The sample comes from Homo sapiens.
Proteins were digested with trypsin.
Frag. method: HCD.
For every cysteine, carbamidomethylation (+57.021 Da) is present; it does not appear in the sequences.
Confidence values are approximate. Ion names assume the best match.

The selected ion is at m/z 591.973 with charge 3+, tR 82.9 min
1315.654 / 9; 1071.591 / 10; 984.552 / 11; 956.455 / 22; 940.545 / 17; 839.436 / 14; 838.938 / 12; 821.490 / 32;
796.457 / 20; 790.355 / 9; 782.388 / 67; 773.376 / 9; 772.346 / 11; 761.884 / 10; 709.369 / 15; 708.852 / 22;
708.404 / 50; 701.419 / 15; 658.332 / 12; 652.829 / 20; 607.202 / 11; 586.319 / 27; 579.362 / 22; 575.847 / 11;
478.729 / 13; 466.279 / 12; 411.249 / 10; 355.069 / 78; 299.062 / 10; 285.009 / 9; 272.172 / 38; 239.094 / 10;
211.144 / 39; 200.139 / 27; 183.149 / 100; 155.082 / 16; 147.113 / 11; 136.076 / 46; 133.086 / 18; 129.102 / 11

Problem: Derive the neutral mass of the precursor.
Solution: In daltons, 1772.897, from (m/z − 1.00728) × 3.

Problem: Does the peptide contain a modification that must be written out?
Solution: Negative.

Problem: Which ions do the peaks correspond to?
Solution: 147.113 y1; 466.279 y3; 579.362 y4; 708.404 y5; 821.490 y6; 411.249 y6^2; 984.552 y7; 1071.591 y8; 1315.654 y10; 658.332 y10^2; 708.852 y11^2; 782.388 y12^2; 838.938 y13^2; 211.144 b2; 790.355 b7; 129.102 y1-18; 773.376 y12-18^2; 772.346 b7-18; 183.149 a2; 136.076 imm Y; 839.436 y13^2 iso1

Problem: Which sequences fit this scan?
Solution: PIFTDESYLELYRK 0.99

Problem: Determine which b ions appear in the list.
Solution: b2 and b7.